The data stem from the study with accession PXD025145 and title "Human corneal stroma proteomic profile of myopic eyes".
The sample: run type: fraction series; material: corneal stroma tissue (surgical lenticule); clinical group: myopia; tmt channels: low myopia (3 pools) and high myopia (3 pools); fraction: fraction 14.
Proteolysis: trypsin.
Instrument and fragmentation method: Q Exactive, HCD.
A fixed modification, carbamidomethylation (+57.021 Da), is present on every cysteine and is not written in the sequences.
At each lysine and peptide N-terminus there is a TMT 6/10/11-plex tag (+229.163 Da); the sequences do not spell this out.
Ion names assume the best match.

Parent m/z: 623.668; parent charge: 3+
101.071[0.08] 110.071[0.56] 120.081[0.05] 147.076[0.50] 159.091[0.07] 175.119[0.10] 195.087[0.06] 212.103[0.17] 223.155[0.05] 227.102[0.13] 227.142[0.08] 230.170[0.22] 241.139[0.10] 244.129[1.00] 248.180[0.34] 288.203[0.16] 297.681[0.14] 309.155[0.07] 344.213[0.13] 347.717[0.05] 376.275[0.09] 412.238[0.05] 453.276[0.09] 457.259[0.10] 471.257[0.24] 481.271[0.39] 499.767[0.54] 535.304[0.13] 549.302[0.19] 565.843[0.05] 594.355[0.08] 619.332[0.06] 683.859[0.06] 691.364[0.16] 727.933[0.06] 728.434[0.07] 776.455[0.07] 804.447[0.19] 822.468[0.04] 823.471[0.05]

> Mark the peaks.
147.076 (y1 +Q); 244.129 (y2 +P); 691.364 (b4); 804.447 (b5 +I); 471.257 (b6++ +H); 499.767 (b7++ +G); 549.302 (b8++ +V); 227.102 (y2-NH3); 683.859 (b10-H2O++); 776.455 (a5); 195.087 (HG internal); 101.071 (immonium Q); 110.071 (immonium H); 159.091 (immonium W); 230.170 (whole tag)

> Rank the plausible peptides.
{"SITCIHGVWTQLPQ": "99%"}

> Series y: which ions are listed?
y1 and y2.

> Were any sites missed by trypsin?
Missed cleavages: none.